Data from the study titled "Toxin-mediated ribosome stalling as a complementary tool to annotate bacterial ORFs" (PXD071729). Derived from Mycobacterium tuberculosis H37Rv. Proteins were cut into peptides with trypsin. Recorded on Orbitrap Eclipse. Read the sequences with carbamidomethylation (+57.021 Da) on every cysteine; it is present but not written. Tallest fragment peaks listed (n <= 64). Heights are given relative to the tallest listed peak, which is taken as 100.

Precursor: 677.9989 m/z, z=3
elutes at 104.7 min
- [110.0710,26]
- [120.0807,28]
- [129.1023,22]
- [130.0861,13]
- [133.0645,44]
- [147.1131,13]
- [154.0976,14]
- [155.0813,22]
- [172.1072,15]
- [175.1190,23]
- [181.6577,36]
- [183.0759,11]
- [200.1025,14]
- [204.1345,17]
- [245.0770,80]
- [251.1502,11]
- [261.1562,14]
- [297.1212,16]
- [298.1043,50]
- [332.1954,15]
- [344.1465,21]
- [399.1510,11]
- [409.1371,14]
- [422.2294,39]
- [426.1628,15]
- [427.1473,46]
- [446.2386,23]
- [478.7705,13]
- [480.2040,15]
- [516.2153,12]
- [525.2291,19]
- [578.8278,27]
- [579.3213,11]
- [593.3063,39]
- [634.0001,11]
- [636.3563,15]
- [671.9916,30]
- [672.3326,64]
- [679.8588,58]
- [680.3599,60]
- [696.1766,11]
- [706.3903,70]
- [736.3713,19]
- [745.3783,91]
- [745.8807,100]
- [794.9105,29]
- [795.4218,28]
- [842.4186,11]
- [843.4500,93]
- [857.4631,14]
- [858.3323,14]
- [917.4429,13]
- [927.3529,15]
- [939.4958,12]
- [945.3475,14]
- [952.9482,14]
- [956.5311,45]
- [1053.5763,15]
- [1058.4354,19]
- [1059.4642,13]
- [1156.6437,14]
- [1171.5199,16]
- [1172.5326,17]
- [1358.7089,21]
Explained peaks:
147.11,y1 +K
204.13,y2 +G
261.16,y3 +G
332.20,y4 +A
446.24,y5 +N
593.31,y6 +F
706.39,y7 +L
843.45,y8 +H
422.23,y8++
956.53,y9 +L
478.77,y9++
1156.64,y11 +SL
578.83,y11++
1358.71,y13 +SD
679.86,y13++
745.38,y14++ +M
794.91,y15++ +V
200.10,b2 +QA
129.10,y1-H2O
130.09,y1-NH3
736.37,y14-H2O++
183.08,b2-NH3
297.12,b3-H2O
298.10,b3-NH3
426.16,b4-H2O
427.15,b4-NH3
525.23,b5-H2O
858.33,b8-H2O
172.11,a2
671.99,precursor-H2O+++
245.08,internal-DE
251.15,internal-LH
344.15,internal-DEV
110.07,imm H
120.08,imm F
680.36,y13++ isotope
745.88,y14++ isotope
Assignment: QADEVMSDSLLHLFNAGGK [very high]
PTMs: none; Source protein: Nonaprenyl diphosphate synthase (grcC1, O06428); Location: 39-57; Protein's organism: Mycobacterium tuberculosis; Order not fixed by the main ion series: Q1-A2, D3-E4, S7-D8, S9-L10